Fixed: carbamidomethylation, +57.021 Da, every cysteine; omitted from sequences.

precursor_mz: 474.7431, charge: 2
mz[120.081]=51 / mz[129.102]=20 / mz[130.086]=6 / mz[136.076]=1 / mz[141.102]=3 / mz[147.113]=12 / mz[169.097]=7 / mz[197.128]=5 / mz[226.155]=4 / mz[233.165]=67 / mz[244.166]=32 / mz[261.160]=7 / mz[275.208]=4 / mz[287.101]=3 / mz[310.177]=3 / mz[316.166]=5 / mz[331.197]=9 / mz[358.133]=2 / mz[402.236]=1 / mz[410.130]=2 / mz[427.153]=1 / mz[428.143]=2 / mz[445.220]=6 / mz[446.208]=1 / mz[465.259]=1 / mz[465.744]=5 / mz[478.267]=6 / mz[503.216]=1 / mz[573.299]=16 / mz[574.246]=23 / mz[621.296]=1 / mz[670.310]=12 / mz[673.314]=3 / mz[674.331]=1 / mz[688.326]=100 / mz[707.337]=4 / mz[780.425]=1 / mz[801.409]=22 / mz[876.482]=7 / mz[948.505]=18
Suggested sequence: FIDGNASPK, 0.99
Modifications: none; Error: +0.4 ppm; Matched intensity: 77%; Backbone bonds with an ion: 7 of 8; Protein match: NADH dehydrogenase [ubiquinone] flavoprotein 1, mitochondrial (LOC113501038, A0A7E5WCD1); Species: Trichoplusia ni; Stretches of unproven order: G4-N5
Annotated peaks: 688.326: y7; 233.165: a2; 120.081: imm F; 244.166: y2; 801.409: y8; 129.102: y1-H2O; 573.299: y6; 147.113: y1; 670.310: y7-H2O; 331.197: y3; 261.160: b2; 130.086: y1-NH3; 465.744: p-H2O++; 226.155: y2-H2O; 287.101: int DGN; 358.133: int DGNA; 402.236: y4

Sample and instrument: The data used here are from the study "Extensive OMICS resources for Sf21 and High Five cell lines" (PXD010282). Organisms in this study: Spodoptera frugiperda and Trichoplusia ni. The proteins underwent trypsin digestion. Fragment m/z values are singly charged equivalents where a charge could be assigned, and as recorded otherwise.